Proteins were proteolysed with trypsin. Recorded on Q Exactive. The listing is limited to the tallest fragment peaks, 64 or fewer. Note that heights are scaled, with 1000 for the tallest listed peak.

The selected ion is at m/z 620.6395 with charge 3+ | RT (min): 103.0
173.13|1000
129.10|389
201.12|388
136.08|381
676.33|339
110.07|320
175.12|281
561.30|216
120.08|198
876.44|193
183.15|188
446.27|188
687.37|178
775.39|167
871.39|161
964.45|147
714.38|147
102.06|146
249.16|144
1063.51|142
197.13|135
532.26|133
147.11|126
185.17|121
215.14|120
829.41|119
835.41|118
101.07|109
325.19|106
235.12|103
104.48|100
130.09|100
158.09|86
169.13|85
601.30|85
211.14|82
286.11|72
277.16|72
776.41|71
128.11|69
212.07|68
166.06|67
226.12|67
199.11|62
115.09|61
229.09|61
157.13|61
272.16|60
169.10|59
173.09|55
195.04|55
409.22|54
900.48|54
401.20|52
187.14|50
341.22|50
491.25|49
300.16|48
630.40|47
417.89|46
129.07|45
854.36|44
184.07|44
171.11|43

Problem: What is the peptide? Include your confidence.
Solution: NNGVKDNELTVDDSALR [secure, 99%]

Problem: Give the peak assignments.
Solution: 102.06: immonium E, 158.09: y1-NH3, 175.12: y1, 212.07: b2-NH3, 229.09: b2, 272.16: int SAL, 286.11: b3, 446.27: y4, 561.30: y5, 676.33: y6, 775.39: y7, 854.36: b8-NH3, 871.39: b8, 876.44: y8
Looks chimeric with: GAPLNVPVTQDK [z=2] - 129.07: b2, 147.11: y1, 226.12: b3, 491.25: y4, 687.37: y6, 900.48: y8